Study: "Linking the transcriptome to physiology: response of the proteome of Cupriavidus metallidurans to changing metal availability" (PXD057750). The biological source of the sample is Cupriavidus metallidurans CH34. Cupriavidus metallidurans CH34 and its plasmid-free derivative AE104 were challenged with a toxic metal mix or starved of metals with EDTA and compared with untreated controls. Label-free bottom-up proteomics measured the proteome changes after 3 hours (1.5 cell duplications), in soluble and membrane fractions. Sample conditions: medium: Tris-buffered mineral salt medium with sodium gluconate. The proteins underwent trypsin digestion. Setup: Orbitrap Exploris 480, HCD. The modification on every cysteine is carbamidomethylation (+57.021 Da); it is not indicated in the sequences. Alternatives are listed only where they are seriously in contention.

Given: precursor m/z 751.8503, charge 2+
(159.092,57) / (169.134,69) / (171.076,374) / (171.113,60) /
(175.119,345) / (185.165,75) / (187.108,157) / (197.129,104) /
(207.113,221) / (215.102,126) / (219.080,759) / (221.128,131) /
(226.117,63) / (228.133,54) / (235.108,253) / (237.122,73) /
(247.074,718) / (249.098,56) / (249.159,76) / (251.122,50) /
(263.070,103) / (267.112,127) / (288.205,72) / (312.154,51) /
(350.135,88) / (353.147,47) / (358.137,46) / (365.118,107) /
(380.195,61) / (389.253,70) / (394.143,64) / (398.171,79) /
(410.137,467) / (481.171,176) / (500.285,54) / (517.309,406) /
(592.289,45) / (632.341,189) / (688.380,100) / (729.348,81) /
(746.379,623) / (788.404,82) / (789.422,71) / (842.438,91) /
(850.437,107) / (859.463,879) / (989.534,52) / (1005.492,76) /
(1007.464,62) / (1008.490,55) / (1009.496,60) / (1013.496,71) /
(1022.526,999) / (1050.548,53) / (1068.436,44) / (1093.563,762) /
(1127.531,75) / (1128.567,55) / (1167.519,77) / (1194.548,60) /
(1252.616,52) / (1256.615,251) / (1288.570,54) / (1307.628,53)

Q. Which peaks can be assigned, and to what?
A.
175.119,y1
207.113,int YA-CO
219.080,a2
228.133,int LN
235.108,int YA
247.074,b2
288.205,y2
358.137,int NDQ
389.253,y3
398.171,int YAY
410.137,b3
481.171,b4
500.285,y4-NH3
517.309,y4
632.341,y5
729.348,y6-NH3
746.379,y6
842.438,y7-NH3
859.463,y7
1005.492,y8-NH3
1022.526,y8
1093.563,y9
1256.615,y10

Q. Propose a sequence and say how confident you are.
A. DMYAYLNDQTLR [0.99]

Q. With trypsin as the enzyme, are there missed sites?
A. None present.

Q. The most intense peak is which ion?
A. Ion: y8. m/z: 1022.526. Corresponds to the last 8 residues (YLNDQTLR), charge 1+.

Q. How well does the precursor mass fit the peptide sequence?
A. -0.7 ppm, based on a calculated m/z of 751.8508.